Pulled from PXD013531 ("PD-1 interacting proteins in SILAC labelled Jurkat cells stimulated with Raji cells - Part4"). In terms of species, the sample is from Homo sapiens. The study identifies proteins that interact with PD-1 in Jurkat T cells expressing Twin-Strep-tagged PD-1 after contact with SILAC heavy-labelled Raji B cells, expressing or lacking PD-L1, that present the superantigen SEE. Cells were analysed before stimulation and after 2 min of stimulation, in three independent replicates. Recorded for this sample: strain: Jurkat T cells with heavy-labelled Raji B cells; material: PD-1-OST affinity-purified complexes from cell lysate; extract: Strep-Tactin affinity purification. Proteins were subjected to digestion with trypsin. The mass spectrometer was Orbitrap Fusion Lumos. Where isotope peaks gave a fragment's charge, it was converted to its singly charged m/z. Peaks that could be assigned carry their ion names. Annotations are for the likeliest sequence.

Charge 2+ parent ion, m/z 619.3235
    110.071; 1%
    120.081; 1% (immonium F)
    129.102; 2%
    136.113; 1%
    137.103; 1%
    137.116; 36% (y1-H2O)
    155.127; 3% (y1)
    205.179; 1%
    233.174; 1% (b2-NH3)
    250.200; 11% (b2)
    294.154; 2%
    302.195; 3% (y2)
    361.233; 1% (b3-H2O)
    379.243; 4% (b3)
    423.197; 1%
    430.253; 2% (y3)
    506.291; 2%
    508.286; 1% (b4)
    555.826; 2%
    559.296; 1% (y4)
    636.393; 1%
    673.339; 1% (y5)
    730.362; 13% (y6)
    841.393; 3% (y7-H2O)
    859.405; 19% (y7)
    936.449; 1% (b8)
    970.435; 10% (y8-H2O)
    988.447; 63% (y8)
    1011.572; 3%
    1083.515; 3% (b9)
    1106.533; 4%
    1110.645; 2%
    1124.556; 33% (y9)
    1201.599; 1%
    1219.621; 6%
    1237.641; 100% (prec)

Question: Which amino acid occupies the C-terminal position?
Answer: Lysine, i.e. K.

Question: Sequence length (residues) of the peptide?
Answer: Number of residues: 10.

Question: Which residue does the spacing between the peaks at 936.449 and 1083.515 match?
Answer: Difference 147.066, in line with phenylalanine (F) (residue mass 147.068).

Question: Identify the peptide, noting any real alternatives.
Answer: LK[Label:13C(6)15N(2)]EEGNEQFK[Label:13C(6)15N(2)] - 99%